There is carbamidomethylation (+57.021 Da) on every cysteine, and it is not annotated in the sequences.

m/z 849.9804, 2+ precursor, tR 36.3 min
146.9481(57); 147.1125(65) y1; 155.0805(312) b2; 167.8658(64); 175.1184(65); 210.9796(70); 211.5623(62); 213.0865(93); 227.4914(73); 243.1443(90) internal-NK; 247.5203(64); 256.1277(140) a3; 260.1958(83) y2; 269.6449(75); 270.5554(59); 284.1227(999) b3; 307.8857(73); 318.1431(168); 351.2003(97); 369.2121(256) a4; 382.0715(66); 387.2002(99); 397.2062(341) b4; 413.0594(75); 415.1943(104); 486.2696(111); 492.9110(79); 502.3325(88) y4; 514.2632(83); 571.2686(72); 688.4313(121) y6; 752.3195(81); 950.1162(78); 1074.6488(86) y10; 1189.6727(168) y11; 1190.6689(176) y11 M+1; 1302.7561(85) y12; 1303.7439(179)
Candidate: (+26.02)-AGEIIDSSVLSVNKLK
Confidence: very likely, 90%
Intensity explained: 60% | Bonds covered: 9 of 15 | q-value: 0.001 | Protein match: Isocitrate dehydrogenase [NADP] (Fjoh_2181, A5FHV4) | Location: 219-234 | Organism: Flavobacterium johnsoniae

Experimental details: In terms of species, the sample is from Flavobacterium johnsoniae UW101. Experimental condition: strain: UW101; material: soluble fraction; extract: SDS-PAGE gel bands, trypsin digest. Enzymatic digestion was performed using trypsin. Acquired on Orbitrap Fusion Lumos.